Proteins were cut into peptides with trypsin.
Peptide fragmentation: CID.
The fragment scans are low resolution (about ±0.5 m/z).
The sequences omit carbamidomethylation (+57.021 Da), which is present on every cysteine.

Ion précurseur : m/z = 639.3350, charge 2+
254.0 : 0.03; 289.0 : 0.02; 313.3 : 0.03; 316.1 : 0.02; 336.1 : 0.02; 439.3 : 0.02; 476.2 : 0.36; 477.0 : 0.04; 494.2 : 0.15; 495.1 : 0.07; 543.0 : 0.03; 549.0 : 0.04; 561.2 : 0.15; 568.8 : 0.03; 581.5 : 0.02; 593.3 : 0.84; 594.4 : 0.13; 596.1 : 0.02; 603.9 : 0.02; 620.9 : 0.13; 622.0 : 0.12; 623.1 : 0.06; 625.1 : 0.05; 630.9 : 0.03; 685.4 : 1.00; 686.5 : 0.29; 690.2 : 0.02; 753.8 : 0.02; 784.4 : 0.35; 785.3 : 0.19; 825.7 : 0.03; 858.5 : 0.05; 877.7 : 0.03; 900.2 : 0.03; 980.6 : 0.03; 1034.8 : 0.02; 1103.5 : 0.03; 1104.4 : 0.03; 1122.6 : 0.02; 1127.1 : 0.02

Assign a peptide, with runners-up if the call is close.
[Carbamyl]-ISSYVPWINR [0.90]

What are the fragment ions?
289.0,y2+
685.4,y5+
784.4,y6+
561.2,y9++
494.2,b4+
593.3,b5+
690.2,b6+
313.3,b3-H2O+
476.2,b4-H2O+
858.5,b7-H2O+
477.0,b4-H2O+ iso1
495.1,b4+ iso1
594.4,b5+ iso1
686.5,y5+ iso1
785.3,y6+ iso1

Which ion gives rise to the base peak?
For m/z 685.4, the assignment is y5+: the last 5 residues (PWINR), charge 1+.

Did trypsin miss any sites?
No missed cleavages.

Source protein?
Mast cell protease 4 (Mcpt4, P21812), residues 232 to 241.